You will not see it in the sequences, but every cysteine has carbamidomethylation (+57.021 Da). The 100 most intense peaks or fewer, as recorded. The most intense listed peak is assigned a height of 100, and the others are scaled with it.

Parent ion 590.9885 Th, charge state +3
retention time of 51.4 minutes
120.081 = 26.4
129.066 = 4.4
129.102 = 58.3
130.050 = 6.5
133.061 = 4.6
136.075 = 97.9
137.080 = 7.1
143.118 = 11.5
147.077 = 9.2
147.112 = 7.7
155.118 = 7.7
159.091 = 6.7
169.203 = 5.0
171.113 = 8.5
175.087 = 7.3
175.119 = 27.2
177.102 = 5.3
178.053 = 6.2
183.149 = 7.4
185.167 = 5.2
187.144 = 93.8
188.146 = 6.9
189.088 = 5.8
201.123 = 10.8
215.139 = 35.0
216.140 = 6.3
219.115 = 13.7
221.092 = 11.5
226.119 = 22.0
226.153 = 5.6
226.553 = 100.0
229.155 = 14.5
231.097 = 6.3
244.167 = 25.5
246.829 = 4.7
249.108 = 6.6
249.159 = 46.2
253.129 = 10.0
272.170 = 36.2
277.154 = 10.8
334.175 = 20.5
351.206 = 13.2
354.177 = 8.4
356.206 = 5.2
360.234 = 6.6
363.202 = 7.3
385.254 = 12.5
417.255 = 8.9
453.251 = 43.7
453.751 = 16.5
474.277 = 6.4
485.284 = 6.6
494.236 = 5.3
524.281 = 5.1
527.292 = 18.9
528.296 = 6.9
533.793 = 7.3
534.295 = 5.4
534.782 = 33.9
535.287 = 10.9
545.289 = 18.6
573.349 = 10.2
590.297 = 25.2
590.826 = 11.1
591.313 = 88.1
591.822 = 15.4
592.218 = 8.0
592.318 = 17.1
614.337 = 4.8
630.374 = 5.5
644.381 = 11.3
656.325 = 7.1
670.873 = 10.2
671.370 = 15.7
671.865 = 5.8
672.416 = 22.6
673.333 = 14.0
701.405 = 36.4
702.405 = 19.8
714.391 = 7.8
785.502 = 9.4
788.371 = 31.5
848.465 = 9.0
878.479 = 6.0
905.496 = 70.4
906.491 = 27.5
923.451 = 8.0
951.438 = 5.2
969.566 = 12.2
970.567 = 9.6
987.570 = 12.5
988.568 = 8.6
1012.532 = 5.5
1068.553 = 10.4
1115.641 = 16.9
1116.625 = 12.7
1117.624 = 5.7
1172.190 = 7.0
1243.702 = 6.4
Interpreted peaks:
* 175.119 = y1
* 360.234 = y3
* 474.277 = y4
* 573.349 = y5
* 672.416 = y6
* 785.502 = y7
* 987.570 = y8
* 1115.641 = y10
* 1243.702 = y11
* 670.873 = y12²⁺
* 714.391 = y13²⁺
* 215.139 = b2
* 656.325 = b6
* 187.144 = a2
* 354.177 = int(PQGA)
* 159.091 = imm. W
* 188.146 = a2 M+1
* 216.140 = b2 M+1
* 671.370 = y12²⁺ M+1
* 988.568 = y8 M+1
First choice: TLESPQGAW(ox)IVVNGKR
Reliability: fairly high
Competing matches: none in contention
Calculated monoisotopic mass: 1769.9424 Da | Precursor error: +0.7 ppm | Share of listed intensity explained: 19% | Bonds covered: 12 of 15 | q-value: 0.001 | Species: Fervidobacterium pennivorans | Observed mass: 1769.944 Da | Stretches of unproven order: T1-L2, G7-A8, G14-K15

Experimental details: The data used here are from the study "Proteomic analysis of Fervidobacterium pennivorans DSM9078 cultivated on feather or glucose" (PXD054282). Taxonomy: Fervidobacterium pennivorans DSM 9078. Recorded for this sample: strain: DSM 9078; genome: CP003260. Proteolysis: trypsin. What were the spectra measured on? Orbitrap Exploris 480.